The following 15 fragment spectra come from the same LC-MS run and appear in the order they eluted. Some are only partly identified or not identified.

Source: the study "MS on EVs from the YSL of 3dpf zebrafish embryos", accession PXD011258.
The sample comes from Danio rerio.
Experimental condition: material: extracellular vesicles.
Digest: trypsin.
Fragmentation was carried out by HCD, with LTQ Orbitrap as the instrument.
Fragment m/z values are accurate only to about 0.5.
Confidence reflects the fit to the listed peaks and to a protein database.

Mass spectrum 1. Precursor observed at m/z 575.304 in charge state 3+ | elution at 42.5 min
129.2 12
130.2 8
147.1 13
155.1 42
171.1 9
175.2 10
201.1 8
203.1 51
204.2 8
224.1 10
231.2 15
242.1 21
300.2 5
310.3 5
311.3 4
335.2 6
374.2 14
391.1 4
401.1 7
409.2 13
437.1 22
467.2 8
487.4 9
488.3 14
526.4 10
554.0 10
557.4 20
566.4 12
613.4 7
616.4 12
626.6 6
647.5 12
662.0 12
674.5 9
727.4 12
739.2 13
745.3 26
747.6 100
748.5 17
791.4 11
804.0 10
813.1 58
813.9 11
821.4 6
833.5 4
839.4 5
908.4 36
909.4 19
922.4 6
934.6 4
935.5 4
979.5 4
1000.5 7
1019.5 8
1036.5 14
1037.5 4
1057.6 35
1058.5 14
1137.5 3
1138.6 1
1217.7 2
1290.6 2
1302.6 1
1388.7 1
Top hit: VMGNAGH[+57.0215]PSSLKPIMK
ID confidence: possible, 45%
Not ruled out: VMGNAGHPSSLK[+57.0215]PIMK [unlikely, 10%]
Observed mass: 1722.890 Da
Annotated peaks for the first candidate: y1 (147.1); a2 (203.1); b2 (231.2); y3-NH3 or a4 (374.2); y3 (391.1); y7²⁺ (409.2); y4 (488.3); y5 (616.4); y11²⁺ (626.6); y12²⁺ (662.0); y14²⁺ (747.6); y15-H2O²⁺ (804.0); y15²⁺ (813.1); b8 (821.4); b9 (908.4); b9 M+1 (909.4); y9 (1000.5)

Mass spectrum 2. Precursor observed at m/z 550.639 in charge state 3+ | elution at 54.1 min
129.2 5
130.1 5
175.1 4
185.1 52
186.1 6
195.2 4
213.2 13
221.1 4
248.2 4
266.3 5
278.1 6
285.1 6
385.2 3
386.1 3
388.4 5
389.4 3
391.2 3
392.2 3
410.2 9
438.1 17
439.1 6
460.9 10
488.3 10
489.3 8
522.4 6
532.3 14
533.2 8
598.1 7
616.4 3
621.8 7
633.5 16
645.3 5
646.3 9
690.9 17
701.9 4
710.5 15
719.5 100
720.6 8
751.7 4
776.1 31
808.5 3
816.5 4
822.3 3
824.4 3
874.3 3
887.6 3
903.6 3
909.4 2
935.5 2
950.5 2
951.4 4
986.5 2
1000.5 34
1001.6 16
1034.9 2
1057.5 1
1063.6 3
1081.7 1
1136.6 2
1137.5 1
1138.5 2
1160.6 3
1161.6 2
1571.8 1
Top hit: VLGN[+0.9840]AGHPSSLKPIMK
ID confidence: confident, 98%
Not ruled out: none
Mods: deamidation on N4
Formula: C73H124N20O21S
Protein's organism: Danio rerio
Observed mass: 1648.895 Da
Annotated peaks: y1-H2O (129.2); a2 (185.1); b2-H2O (195.2); b2 (213.2); y2 (278.1); b4 (385.2); y3 (391.2); b5-H2O (438.1); b5-H2O M+1 (439.1); y13³⁺ or b10²⁺ (460.9); y4 (488.3); y11²⁺ (598.1); y5 (616.4); y12²⁺ (633.5); y13²⁺ (690.9); y14-H2O²⁺ (710.5); y14²⁺ (719.5); y15²⁺ (776.1); y7 (816.5); y8 (903.6); y9 (1000.5); y9 M+1 (1001.6)

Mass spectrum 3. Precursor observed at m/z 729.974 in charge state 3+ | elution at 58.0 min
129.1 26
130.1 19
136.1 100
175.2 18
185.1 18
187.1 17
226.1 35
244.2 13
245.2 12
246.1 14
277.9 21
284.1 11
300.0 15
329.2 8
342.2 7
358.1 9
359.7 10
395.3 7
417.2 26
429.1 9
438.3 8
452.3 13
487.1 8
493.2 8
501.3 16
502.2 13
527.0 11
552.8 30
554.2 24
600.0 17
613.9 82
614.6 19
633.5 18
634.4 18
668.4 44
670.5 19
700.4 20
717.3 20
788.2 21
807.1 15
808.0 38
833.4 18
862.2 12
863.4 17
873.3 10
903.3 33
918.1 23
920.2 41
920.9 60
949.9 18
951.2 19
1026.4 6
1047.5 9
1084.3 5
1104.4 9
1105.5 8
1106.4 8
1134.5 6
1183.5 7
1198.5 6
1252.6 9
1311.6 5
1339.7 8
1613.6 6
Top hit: GEYPQC[+57.0215]DSFGGSN[+0.9840]AYHIER
ID confidence: confident, 98%
Not ruled out: none
Mods: carbamidomethylation on C6 and deamidation on N13
Formula: C93H130N26O34S
Protein's organism: Danio rerio
Observed mass: 2186.900 Da
Annotated peaks: Imm-Y (136.1); y1 (175.2); b2 (187.1); y3 (417.2); b4-H2O (429.1); y7²⁺ (452.3); y10²⁺ (552.8); y4 (554.2); b11²⁺ (600.0); y16³⁺ (613.9); y17³⁺ (668.4); y5 (717.3); y6 (788.2); y14²⁺ (807.1); y7 (903.3); y16²⁺ or b8-NH3 (920.2); y9 (1047.5); b9 (1084.3); y10 (1104.4); b11 (1198.5); y14 (1613.6)

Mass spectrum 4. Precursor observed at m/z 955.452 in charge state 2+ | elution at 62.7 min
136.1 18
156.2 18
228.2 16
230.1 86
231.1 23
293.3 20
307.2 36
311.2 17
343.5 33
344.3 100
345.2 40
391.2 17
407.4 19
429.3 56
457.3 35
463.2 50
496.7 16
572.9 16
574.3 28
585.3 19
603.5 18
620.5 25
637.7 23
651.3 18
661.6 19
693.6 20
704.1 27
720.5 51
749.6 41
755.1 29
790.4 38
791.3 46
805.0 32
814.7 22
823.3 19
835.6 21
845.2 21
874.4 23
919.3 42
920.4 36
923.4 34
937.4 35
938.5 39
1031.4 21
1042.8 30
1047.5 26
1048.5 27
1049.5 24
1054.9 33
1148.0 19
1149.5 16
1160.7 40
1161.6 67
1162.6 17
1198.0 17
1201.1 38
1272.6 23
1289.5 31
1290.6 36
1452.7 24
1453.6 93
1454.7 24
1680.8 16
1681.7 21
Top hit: TQNIYELQEAGAQ[+0.9840]GVC[+57.0215]K
ID confidence: probable, 90%
Not ruled out: none
Mods: deamidation on Q13 and carbamidomethylation on C16
Formula: C80H128N22O30S
Protein's organism: Danio rerio
Observed mass: 1908.889 Da
Annotated peaks: Imm-Y (136.1); b2 (230.1); y2 (307.2); b3 (344.3); a4 (429.3); b4 (457.3); y4 (463.2); y5-H2O (574.3); b5-NH3 (603.5); b5 (620.5); y7 (720.5); b6 (749.6); y8 (791.3); y9 (920.4); y10 (1048.5); y11 (1161.6); y11 M+1 (1162.6); y12-H2O (1272.6); y12 (1290.6); y13 (1453.6); y13 M+1 (1454.7); y15 (1680.8)

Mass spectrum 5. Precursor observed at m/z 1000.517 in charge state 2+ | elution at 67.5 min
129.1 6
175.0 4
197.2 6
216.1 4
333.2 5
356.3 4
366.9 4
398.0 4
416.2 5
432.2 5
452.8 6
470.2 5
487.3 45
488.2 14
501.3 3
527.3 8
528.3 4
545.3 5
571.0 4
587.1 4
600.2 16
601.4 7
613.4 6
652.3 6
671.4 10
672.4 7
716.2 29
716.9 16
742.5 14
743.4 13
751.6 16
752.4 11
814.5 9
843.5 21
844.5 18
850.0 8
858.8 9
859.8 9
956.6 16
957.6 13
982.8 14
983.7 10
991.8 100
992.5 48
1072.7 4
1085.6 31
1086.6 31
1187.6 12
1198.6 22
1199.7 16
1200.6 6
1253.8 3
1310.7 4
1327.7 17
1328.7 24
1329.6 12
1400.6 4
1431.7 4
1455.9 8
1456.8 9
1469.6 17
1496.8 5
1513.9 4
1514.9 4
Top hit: [+42.0106]-ATNSEKEIELTAALPSQR
ID confidence: probable, 85%
Not ruled out: none
Mods: acetylation on the N-terminus
Formula: C84H142N24O32
Observed mass: 1999.019 Da
Annotated peaks: y1 (175.0); b2-H2O (197.2); b4-H2O (398.0); b4 (416.2); y4-NH3 (470.2); y4 (487.3); y4 M+1 (488.2); b5-H2O (527.3); b5 (545.3); y5 (600.2); y5 M+1 (601.4); y6 (671.4); y7 (742.5); y8 (843.5); y9 (956.6); precursor-H2O²⁺ (991.8); precursor-NH3²⁺ (992.5); y10 (1085.6); y11 (1198.6); y11 M+1 (1199.7); y12-NH3 (1310.7); y12 (1327.7); b13 (1400.6); y13 (1455.9); b14-NH3 (1496.8); b14 (1513.9); b14 M+1 (1514.9)

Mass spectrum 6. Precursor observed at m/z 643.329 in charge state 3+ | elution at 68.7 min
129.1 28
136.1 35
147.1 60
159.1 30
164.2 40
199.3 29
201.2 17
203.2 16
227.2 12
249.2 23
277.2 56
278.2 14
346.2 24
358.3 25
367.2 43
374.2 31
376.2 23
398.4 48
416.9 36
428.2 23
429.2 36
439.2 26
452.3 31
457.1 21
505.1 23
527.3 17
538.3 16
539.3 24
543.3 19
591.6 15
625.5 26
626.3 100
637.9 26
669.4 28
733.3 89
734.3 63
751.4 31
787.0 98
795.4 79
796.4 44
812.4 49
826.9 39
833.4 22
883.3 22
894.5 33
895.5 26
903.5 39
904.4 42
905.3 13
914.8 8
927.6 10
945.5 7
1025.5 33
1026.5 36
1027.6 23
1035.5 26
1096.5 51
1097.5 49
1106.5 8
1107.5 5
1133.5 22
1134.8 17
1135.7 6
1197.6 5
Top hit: [+26.0157]-HLVENNVAMVHDDAPLK
ID confidence: probable, 85%
Not ruled out: none
Mods: an acetaldehyde adduct on the N-terminus
Protein's organism: Danio rerio
Observed mass: 1926.965 Da
Annotated peaks: y1-H2O (129.1); a1 (136.1); y1 (147.1); b1 (164.2); a2 (249.2); b2 (277.2); b3-H2O or b6-H2O²⁺ (358.3); b6²⁺ (367.2); b3 (376.2); y7²⁺ (398.4); b7²⁺ (416.9); y4 (428.2); b8²⁺ (452.3); y5 (543.3); b6 (733.3); y7 (795.4); y7 M+1 (796.4); y15²⁺ (826.9); y8 (894.5); b8 (903.5); y9 (1025.5); y10 (1096.5); b10 (1133.5)

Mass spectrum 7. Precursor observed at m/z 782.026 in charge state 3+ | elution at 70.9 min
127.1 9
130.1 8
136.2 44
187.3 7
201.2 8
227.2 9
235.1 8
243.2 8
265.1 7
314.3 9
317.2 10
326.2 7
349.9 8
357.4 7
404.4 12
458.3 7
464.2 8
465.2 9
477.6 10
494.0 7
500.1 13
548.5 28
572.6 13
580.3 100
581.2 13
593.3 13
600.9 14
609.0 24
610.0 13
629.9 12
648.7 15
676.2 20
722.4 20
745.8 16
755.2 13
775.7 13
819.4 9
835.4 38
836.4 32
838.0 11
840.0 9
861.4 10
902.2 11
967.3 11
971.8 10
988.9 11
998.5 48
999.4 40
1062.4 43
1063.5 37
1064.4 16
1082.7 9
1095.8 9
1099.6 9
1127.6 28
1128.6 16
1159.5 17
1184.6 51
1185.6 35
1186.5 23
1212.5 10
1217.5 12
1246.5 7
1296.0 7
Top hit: YRC[+57.0215]ELLYEGPGDDEAAM[+57.0215]GIK
ID confidence: unlikely, 15%
Not ruled out: YRC[+57.0215]ELLYEGPGD[+57.0215]DEAAMGIK [unlikely, 10%]; YRC[+57.0215]ELLYEGPGDD[+57.0215]EAAMGIK [unlikely, 10%]; YRC[+57.0215]ELLYEGPGDDE[+57.0215]AAMGIK [unlikely, 5%]
Observed mass: 2343.056 Da
Annotated peaks for the first candidate: y1-NH3 (130.1); Imm-Y (136.2); y2-NH3 (243.2); y3 (317.2); b7²⁺ (500.1); b5 (722.4); b6 (835.4); b7 (998.5); b19²⁺ or a8 (1099.6); b8 (1127.6); b8 M+1 (1128.6); b9 (1184.6); b9 M+1 (1185.6); y12 (1217.5)

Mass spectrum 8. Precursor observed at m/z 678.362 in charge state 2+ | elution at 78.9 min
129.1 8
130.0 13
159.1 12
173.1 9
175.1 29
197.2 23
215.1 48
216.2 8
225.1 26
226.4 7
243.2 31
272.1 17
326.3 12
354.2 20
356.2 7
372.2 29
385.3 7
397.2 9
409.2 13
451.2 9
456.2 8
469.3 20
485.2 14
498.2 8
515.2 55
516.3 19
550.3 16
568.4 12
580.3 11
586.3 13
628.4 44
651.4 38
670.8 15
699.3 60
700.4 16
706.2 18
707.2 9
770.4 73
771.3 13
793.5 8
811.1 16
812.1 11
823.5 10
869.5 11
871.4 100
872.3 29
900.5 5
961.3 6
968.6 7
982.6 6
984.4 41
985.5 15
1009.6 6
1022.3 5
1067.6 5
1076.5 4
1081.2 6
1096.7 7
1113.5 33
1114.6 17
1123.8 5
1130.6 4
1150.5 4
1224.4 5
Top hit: EIELTAALPS[+27.9949]QR
ID confidence: probable, 85%
Not ruled out: none
Mods: formylation on S10
Formula: C58H98N16O21
Observed mass: 1354.709 Da
Annotated peaks: y1 (175.1); a2 (215.1); b2-H2O (225.1); b2 (243.2); b3-H2O (354.2); b3 (372.2); b4 (485.2); y4-NH3 (498.2); y4 (515.2); y4 M+1 (516.3); b5 (586.3); y5 (628.4); y6 (699.3); y6 M+1 (700.4); y7 (770.4); y7 M+1 (771.3); b8-H2O (823.5); y8 (871.4); y8 M+1 (872.3); y9 (984.4); y9 M+1 (985.5); y10 (1113.5); y10 M+1 (1114.6)

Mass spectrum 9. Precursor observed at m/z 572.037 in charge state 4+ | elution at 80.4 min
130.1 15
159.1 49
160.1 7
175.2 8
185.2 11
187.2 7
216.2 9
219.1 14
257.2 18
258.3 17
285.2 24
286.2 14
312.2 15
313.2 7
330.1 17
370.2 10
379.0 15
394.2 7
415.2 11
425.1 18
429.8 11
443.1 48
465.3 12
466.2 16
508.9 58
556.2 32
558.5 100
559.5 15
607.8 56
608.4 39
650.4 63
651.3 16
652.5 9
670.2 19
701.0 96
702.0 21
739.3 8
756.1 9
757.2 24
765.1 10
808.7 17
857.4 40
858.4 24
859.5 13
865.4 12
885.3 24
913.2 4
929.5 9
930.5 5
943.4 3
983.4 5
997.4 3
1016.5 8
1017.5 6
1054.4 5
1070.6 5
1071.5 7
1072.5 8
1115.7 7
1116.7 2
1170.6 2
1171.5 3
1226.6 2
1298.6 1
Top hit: no peptide assigned
Observed mass: 2284.119 Da

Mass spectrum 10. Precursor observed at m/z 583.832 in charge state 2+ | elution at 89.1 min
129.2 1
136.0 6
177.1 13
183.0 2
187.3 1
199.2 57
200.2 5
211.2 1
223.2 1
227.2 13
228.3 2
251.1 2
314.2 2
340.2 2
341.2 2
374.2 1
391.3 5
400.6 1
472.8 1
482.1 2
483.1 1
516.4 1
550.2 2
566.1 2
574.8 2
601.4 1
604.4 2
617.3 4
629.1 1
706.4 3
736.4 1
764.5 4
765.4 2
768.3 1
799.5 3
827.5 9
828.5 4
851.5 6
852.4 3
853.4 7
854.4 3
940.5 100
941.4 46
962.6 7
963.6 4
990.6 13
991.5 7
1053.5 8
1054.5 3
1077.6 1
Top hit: LISFRPIYSA
ID confidence: confident, 99%
Not ruled out: none
Mods: none
Formula: C56H87N13O14
Protein's organism: Danio rerio
Observed mass: 1165.649 Da
Peptide ends: one end was not made by the enzyme
Annotated peaks: Imm-Y (136.0); y2 (177.1); a2 (199.2); b2 (227.2); b3 (314.2); y3 (340.2); precursor-H2O²⁺ (574.8); b5 (617.3); y6 (706.4); a7 (799.5); b7 (827.5); b7 M+1 (828.5); y7 (853.4); y7 M+1 (854.4); y8 (940.5); y8 M+1 (941.4); a8 (962.6); b8 (990.6); b8 M+1 (991.5); y9 (1053.5); y9 M+1 (1054.5); b9 (1077.6)

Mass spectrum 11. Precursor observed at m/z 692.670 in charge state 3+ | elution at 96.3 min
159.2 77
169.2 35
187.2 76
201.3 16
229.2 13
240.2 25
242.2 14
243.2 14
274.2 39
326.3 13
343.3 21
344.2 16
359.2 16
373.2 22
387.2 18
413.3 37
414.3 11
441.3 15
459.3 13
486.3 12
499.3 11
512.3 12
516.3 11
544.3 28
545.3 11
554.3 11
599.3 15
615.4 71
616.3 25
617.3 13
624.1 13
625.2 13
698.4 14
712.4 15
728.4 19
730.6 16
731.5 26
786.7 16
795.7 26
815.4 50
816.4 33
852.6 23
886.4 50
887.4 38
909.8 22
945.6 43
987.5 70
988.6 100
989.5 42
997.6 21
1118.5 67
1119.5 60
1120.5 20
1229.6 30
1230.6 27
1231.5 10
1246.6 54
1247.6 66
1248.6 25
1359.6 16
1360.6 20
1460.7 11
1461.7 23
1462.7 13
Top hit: VSADLETIQ[+0.9840]MTASLAMHEK
ID confidence: probable, 90%
Not ruled out: none
Mods: deamidation on Q9
Formula: C87H146N22O32S2
Protein's organism: Danio rerio
Observed mass: 2074.988 Da
Annotated peaks: a2 (159.2); b2-H2O (169.2); b2 (187.2); b3-H2O (240.2); b4 (373.2); y3 (413.3); y3 M+1 (414.3); b5 (486.3); y4 (544.3); y5 or b6 (615.4); b7-H2O (698.4); y6 (728.4); y13²⁺ or b14²⁺ (731.5); y7 (815.4); y7 M+1 (816.4); y15²⁺ (852.6); y8 (886.4); y16²⁺ (909.8); y17²⁺ (945.6); y9 (987.5); y10 (1118.5); y10 M+1 (1119.5); y11 (1247.6); y11 M+1 (1248.6); y12 (1360.6); y13 or b14 (1461.7)

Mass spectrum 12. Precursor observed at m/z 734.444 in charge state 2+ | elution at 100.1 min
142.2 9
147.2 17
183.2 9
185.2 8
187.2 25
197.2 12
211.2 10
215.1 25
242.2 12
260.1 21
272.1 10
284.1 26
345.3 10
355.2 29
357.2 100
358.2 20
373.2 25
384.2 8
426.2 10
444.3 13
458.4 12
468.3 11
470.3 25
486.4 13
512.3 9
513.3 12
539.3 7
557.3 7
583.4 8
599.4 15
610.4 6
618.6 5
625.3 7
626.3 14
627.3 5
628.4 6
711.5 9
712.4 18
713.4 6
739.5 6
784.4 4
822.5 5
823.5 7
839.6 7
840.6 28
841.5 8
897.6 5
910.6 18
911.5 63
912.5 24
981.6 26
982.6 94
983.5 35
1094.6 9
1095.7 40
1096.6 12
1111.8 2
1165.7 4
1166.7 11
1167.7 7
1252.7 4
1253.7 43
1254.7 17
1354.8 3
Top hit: LTSALAAQLQ[+0.9840]IPIK
ID confidence: confident, 98%
Not ruled out: none
Mods: deamidation on Q10
Formula: C67H118N16O20
Observed mass: 1466.873 Da
Annotated peaks: y1 (147.2); a2 (187.2); b2-H2O (197.2); b2 (215.1); y2-H2O (242.2); y2 (260.1); b3-H2O (284.1); a4 (345.3); b4-H2O (355.2); y3 (357.2); y3 M+1 (358.2); b4 (373.2); a5 (458.4); b5-H2O (468.3); y4 (470.3); b5 (486.4); b6-H2O (539.3); b6 (557.3); y5 (599.4); b7-H2O (610.4); b7 (628.4); y6 (712.4); y6 M+1 (713.4); b8-NH3 (739.5); y7-H2O (822.5); y7-NH3 (823.5); y7 (840.6); y8 (911.5); y8 M+1 (912.5); y9 (982.6); y9 M+1 (983.5); b11-NH3 (1094.6); y10 (1095.7); y10 M+1 (1096.6); b11 (1111.8); y11 (1166.7); y11 M+1 (1167.7); y12 (1253.7); y12 M+1 (1254.7); y13 (1354.8)

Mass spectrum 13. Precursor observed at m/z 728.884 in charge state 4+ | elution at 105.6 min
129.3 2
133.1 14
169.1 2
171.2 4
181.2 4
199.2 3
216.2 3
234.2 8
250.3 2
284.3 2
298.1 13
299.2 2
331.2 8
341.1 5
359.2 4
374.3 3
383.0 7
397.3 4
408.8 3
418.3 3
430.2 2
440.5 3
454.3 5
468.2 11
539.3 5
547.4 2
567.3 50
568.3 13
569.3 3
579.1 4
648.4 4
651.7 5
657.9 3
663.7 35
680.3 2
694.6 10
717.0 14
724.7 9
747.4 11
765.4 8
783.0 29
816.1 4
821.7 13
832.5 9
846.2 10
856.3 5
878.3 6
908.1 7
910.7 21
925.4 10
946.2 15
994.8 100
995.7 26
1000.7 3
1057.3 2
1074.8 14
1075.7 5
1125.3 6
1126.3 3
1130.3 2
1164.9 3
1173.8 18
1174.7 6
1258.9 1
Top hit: HC[+57.0215]VAVPSC[+57.0215]PAELLK[+42.0106]PIHEITAEAISK
ID confidence: possible, 55%
Not ruled out: none
Observed mass: 2911.507 Da
Annotated peaks: y1-H2O (129.3); b3²⁺ (199.2); y2-H2O (216.2); y2 (234.2); b2 (298.1); b3 (397.3); y4 (418.3); b4 (468.2); a5 (539.3); y5 (547.4); b5 (567.3); b5 M+1 (568.3); b18³⁺ (694.6); precursor-H2O⁴⁺ (724.7); y21³⁺ (783.0); y8 (832.5); b16²⁺ (908.1); y20²⁺ (1125.3); y21²⁺ (1173.8)

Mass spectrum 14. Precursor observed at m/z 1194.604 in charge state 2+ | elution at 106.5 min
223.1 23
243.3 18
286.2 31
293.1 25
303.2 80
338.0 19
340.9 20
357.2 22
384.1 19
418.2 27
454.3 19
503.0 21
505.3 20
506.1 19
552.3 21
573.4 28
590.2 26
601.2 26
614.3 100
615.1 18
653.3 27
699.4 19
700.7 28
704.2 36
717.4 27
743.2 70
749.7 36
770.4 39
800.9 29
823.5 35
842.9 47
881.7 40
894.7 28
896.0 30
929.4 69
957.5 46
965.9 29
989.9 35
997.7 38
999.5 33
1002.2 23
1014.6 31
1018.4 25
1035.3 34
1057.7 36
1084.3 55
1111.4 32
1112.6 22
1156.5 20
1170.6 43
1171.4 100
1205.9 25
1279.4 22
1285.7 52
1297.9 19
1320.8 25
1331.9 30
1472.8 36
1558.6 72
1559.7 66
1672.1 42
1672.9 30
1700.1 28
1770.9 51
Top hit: FGQN[+0.9840]GLVISSVDIQSVEPVDQR
ID confidence: probable, 90%
Not ruled out: FGQ[+0.9840]NGLVISSVDIQSVEPVDQR [unlikely, 10%]
Mods: deamidation on N4
Formula: C103H166N28O37
Protein's organism: Danio rerio
Observed mass: 2387.193 Da
Annotated peaks for the first candidate: y2 (303.2); y3 (418.2); b5 (505.3); a6 (590.2); b6-NH3 (601.2); y5 (614.3); y5 M+1 (615.1); b7-H2O (699.4); b7 (717.4); y6 (743.2); y8 (929.4); y9 (1057.7); y10 (1170.6); y11 (1285.7); b13 (1331.9); y14 (1558.6); y14 M+1 (1559.7); y15 (1672.1); y15 M+1 (1672.9); y16 (1770.9)

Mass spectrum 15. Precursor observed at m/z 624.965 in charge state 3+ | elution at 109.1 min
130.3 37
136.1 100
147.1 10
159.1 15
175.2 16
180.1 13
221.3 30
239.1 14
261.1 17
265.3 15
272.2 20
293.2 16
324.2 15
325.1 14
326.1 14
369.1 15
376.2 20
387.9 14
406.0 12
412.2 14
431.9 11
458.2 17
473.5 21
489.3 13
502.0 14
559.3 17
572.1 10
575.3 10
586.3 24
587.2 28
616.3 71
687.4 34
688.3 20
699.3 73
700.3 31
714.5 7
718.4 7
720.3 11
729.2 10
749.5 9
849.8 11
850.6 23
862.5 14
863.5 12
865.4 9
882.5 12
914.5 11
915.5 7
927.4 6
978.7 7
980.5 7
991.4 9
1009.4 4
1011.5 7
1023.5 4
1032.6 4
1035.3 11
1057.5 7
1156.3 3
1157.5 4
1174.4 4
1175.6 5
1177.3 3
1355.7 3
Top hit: no confident match
Observed mass: 1871.873 Da